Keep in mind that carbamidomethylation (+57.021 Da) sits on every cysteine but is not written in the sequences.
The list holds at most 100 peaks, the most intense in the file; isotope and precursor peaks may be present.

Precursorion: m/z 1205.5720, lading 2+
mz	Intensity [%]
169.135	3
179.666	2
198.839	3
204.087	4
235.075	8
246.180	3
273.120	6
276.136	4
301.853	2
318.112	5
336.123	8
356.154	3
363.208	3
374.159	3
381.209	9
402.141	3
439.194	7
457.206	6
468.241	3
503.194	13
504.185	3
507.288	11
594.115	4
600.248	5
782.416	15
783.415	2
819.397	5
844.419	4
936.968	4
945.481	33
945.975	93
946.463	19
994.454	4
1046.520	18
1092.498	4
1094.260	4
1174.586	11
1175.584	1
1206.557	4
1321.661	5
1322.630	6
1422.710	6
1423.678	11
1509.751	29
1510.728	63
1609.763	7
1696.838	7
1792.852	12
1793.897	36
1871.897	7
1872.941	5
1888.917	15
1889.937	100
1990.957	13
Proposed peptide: GQSM(+15.99)TPPSVSTFQTYFQNFVK
ID confidence: 99%
Mods: oxidation on M4 | Elemental formula: C109H160N26O34S | Calculated monoisotopic mass: 2409.1311 Da | Protein match: Uncharacterized protein (SMACR_01327, A0A8S8ZUZ6) | Protein positions: 258-278 | Organism: Sordaria macrospora | Precursor neutral mass: 2409.129 Da | Order taken from the database: G1-S3, P7-V9, F16-Q17, N18-F19, V20-K21
Identified fragments:
| m/z | ion |
|---|---|
| 246.18 | y2 |
| 507.29 | y4 |
| 782.42 | y6 |
| 945.48 | y7 |
| 1046.52 | y8 |
| 1174.59 | y9 |
| 1321.66 | y10 |
| 1422.71 | y11 |
| 1509.75 | y12 |
| 1792.85 | y15 |
| 1889.94 | y16 |
| 1990.96 | y17 |
| 273.12 | b3 |
| 1871.90 | y16-H2O |
| 1872.94 | y16-NH3 |
| 936.97 | y16-NH3(2+) |
| 356.15 | b4-CH4SO |
| 402.14 | b4-H2O |
| 457.21 | b5-CH4SO |
| 503.19 | b5-H2O |
| 504.19 | b5-NH3 |
| 600.25 | b6-H2O |
| 235.08 | internal SM(+15.99) |
| 318.11 | internal SM(+15.99)T-H2O |
| 336.12 | internal SM(+15.99)T |
| 439.19 | internal YFQ |
| 468.24 | internal PPSVS |
| 783.42 | y6 M+1 |
| 1175.58 | y9 M+1 |

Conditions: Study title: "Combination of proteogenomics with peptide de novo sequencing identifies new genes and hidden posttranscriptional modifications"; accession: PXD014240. Material from Sordaria macrospora was analysed. The proteins underwent trypsin digestion.